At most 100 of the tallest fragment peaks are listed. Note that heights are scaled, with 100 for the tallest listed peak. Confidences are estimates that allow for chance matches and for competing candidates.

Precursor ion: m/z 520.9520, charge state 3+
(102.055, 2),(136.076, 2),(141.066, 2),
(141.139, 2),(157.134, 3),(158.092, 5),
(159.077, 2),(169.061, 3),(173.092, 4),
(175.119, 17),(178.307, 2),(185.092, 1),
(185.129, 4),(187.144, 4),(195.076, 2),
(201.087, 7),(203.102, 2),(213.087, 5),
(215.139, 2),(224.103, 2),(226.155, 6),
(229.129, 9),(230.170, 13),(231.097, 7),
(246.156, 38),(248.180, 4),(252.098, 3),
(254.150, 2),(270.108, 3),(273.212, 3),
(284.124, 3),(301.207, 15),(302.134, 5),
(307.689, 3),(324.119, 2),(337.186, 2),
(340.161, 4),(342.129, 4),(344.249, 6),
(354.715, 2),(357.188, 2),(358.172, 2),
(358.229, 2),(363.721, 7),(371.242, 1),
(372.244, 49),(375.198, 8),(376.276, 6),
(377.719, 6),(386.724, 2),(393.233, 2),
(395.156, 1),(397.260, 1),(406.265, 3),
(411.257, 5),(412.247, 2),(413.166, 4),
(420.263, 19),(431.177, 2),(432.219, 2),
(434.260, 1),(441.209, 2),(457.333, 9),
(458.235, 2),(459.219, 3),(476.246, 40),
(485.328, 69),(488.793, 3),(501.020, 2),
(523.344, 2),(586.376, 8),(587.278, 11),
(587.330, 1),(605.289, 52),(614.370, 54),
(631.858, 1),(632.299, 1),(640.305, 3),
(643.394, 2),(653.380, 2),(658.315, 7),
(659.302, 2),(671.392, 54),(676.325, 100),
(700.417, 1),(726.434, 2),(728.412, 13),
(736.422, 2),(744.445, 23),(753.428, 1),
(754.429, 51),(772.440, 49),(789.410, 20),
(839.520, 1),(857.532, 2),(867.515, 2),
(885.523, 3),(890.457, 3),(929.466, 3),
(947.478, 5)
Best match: [+229.1629]-AALEGTLAETEAR (prob. 0.99)
Calculated monoisotopic mass: 1559.8358 Da
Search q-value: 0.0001
Measured neutral mass: 1559.834 Da
Fragment matches: {"102.055": "E immonium", "141.066": "internal GT-H2O", "157.134": "internal AL-CO", "158.092": "y1-NH3", "159.077": "internal GT", "173.092": "internal AE-CO", "175.119": "y1", "185.129": "internal AL", "187.144": "internal TL-CO", "201.087": "internal AE", "203.102": "internal ET-CO", "213.087": "internal ET-H2O", "215.139": "internal TL", "229.129": "y2-NH3", "230.170": "cleaved tag", "231.097": "internal ET", "246.156": "y2", "273.212": "a1", "284.124": "internal AET-H2O", "301.207": "b1", "302.134": "internal AET", "344.249": "a2", "357.188": "y3-H2O", "358.172": "y3-NH3", "372.244": "b2", "375.198": "y3", "431.177": "internal AETE", "457.333": "a3", "458.235": "y4-H2O", "459.219": "y4-NH3", "476.246": "y4", "485.328": "b3", "586.376": "a4", "587.278": "y5-H2O", "605.289": "y5", "614.370": "b4", "643.394": "a5", "653.380": "b5-H2O", "658.315": "y6-H2O", "659.302": "y6-NH3", "671.392": "b5", "676.325": "y6", "744.445": "a6", "754.429": "b6-H2O", "772.440": "b6", "789.410": "y7", "857.532": "a7", "867.515": "b7-H2O", "885.523": "b7", "890.457": "y8", "929.466": "y9-H2O", "947.478": "y9"}

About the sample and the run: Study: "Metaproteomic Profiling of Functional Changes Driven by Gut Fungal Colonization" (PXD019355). Derived from Mus musculus. Sample details: material: jejunal tissue. The enzyme used for digestion was trypsin. Note that the data were acquired on Orbitrap Fusion Lumos with HCD fragmentation.